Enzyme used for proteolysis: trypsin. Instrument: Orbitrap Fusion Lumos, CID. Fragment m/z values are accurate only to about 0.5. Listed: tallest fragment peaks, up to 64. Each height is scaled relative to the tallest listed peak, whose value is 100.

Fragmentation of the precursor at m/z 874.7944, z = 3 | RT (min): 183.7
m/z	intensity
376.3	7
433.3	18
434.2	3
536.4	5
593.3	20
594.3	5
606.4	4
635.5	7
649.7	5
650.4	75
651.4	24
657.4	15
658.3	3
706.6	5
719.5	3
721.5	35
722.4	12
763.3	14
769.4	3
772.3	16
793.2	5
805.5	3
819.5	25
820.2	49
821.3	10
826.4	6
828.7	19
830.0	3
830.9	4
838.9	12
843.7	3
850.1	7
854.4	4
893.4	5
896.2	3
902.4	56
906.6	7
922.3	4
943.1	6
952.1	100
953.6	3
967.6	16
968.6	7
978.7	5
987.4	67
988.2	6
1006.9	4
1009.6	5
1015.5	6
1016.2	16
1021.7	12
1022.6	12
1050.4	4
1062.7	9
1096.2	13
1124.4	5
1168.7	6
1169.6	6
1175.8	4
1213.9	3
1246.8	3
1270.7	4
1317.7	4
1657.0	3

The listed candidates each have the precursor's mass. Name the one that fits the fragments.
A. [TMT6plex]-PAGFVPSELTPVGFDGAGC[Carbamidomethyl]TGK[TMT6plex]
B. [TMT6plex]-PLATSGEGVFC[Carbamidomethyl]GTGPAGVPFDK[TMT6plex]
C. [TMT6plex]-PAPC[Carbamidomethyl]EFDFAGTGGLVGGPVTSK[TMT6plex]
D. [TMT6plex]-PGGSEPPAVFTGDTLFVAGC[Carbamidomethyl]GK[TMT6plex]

Option D. Counting the matched b and y ions gives 3 for A, 1 for B, 2 for C and 11 for D.

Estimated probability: 99%
Annotated peaks: 376.3 = y1; 433.3 = y2; 434.2 = y2 M+1; 593.3 = y3; 594.3 = y3 M+1; 635.5 = b11^2; 650.4 = y4; 651.4 = y4 M+1; 657.4 = b5; 658.3 = b5 M+1; 721.5 = y5 or b13^2; 772.3 = b14^2; 819.5 = b15-H2O^2; 828.7 = b15^2; 902.4 = b16^2; 967.6 = y7; 968.6 = y7 M+1; 987.4 = b18^2; 1015.5 = b19^2; 1021.7 = b9; 1062.7 = y8-H2O; 1168.7 = b10